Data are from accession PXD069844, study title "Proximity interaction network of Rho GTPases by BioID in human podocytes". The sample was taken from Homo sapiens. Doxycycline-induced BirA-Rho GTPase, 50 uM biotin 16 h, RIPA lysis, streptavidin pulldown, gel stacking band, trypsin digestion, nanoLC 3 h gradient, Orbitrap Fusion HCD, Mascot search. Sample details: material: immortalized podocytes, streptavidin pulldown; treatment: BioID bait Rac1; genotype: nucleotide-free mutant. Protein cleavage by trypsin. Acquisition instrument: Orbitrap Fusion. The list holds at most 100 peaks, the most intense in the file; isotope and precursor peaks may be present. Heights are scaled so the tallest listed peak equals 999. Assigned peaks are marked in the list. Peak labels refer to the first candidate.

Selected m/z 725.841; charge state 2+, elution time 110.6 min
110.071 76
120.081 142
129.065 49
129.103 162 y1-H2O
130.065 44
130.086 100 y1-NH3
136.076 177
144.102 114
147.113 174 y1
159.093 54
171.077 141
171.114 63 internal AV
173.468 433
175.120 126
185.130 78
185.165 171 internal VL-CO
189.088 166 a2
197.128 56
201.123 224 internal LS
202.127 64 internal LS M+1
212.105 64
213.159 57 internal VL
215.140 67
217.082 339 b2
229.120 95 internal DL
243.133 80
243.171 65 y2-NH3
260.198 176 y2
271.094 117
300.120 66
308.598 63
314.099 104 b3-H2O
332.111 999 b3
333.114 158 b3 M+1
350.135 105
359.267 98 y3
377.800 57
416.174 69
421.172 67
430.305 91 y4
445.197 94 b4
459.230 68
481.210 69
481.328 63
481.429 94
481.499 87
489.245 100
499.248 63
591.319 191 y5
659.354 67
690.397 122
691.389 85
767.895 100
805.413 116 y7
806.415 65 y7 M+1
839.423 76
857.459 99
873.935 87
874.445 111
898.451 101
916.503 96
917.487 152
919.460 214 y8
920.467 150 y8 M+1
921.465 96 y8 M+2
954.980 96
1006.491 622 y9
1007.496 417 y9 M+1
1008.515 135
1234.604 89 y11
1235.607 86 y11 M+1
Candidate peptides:
* TDDLSNDVC(+58.01)AVLK | confident
PTMs: carboxymethylation on C9
Molecular formula: C59H99N15O25S
Calculated mass: 1449.6657 Da
Bond coverage: 10 of 12
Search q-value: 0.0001
Protein: Serine/threonine-protein kinase N2 (PKN2, Q16513)
Location: 386-398
Protein's organism: Homo sapiens
Order not shown by the fragments: T1-D2, D7-V8